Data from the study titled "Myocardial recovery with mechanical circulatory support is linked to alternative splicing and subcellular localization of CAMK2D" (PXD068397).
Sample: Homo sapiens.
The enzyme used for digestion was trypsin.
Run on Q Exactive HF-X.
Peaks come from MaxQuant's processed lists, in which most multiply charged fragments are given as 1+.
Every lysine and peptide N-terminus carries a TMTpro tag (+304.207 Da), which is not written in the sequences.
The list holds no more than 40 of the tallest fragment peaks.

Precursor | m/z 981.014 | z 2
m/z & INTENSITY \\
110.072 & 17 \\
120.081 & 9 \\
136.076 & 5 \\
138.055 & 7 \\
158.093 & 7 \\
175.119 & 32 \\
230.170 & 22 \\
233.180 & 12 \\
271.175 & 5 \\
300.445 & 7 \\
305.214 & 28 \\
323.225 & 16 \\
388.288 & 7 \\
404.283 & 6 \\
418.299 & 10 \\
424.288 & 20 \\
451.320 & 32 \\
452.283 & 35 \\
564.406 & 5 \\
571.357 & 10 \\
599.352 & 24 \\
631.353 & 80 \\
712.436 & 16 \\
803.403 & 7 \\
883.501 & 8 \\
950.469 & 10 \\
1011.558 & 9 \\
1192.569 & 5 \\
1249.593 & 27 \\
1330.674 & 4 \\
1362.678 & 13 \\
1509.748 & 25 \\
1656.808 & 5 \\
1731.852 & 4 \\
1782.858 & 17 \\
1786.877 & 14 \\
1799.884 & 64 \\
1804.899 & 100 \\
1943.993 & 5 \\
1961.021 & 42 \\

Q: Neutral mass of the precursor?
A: Applying (m/z − 1.00728) × 2 yields 1960.013 Da.

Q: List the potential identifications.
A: FFLGNQFGDSQQLR
Certainty: confident, 99%

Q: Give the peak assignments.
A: [(120.081, "immonium F"), (158.093, "y1-NH3"), (175.119, "y1"), (271.175, "y2-NH3"), (305.214, "whole tag"), (424.288, "a1"), (452.283, "b1"), (571.357, "a2"), (599.352, "b2"), (631.353, "y5"), (712.436, "b3"), (803.403, "y7"), (883.501, "b5"), (950.469, "y8"), (1011.558, "b6"), (1192.569, "y10"), (1249.593, "y11"), (1330.674, "b9"), (1362.678, "y12"), (1509.748, "y13"), (1656.808, "b12-NH3"), (1961.021, "p")]

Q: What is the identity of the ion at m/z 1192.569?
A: At m/z 1192.569: y10, corresponding to the last 10 residues (NQFGDSQQLR), charge 1+.

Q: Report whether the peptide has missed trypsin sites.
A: No site was missed.

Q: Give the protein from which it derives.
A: Dystonin (DST, Q03001), residues 7307 to 7320.